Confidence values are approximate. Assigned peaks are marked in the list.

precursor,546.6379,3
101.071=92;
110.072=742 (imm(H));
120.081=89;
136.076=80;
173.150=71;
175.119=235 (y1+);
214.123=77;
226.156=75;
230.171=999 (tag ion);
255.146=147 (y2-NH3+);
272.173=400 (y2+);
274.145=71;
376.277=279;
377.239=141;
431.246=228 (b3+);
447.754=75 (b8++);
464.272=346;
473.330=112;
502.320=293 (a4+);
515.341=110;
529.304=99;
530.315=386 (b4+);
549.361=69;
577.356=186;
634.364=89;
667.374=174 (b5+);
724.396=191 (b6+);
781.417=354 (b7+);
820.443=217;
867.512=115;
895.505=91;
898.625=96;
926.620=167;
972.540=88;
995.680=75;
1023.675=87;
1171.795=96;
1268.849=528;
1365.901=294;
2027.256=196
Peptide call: (+229.16)-GSGVHGGLMVLEPR (0.99)
Mods: a TMT 6/10/11-plex tag on the N-terminus
Molecular formula: C68[13C]4H121N20[15N]O20S
Bond coverage: 8 of 13
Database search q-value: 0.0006
Precursor neutral mass: 1636.892 Da
Order taken from the database: G1-G3, M9-E12

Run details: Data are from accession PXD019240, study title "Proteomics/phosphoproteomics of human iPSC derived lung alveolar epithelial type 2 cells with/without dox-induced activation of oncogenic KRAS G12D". Biological source: Homo sapiens. The sample: strain: iPSC line with NKX2-1 GFP and SFTPC tdTomato reporters; material: iPSC-derived alveolar epithelial type 2 cells; genotype: doxycycline-inducible KRAS G12D in AAVS1; extract: whole proteome; tmt mix: doxycycline vs vehicle. The peptides come from proteins digested with trypsin. Data were collected on Q Exactive HF-X. Note that fragments of known charge are reported as if singly charged.